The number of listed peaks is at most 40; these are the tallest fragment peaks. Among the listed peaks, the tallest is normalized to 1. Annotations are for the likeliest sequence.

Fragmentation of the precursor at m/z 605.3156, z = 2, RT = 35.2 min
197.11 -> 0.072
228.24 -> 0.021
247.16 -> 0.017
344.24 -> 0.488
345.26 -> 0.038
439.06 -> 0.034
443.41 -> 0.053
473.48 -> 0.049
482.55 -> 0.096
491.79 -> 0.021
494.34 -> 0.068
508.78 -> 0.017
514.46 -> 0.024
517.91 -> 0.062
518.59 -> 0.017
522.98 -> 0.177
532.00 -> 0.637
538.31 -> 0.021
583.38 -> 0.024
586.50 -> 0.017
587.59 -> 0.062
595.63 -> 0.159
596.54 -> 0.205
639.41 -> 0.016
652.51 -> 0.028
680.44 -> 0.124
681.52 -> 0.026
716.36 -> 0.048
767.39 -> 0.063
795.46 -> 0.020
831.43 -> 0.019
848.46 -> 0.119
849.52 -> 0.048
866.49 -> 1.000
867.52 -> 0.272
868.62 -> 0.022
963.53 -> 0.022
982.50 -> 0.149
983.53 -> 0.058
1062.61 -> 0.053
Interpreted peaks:
ion	m/z
y2	247.16
y3	344.24
y4	443.41
y6	716.36
y8	982.50
y8^2+	491.79
b2	228.24
b4	494.34
b5	680.44
b6	767.39
b7	866.49
b8	963.53
b8^2+	482.55
b9	1062.61
b9^2+	532.00
b7-H2O	848.46
b9-H2O^2+	522.98
parent-H2O^2+	596.54
b5 isotope	681.52
b7 isotope	867.52
y8 isotope	983.53
Interpretation: VKHEWSVPVE (confidence 99%)
Modified residues: none; Elemental formula: C56H84N14O16; Mass error: -1.9 ppm; Intensity explained: 83%; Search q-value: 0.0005; Measured neutral mass: 1208.617 Da; Order taken from the database: V1-K2, H3-E4

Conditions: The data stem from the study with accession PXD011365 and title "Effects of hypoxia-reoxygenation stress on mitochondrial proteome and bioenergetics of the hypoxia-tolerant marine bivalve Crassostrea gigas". Sample from Magallana gigas. Conditions of this sample: material: gill mitochondria. The proteins were cleaved with trypsin. Fragmented by CID. Fragment masses are of low resolution, good to about 0.5 m/z.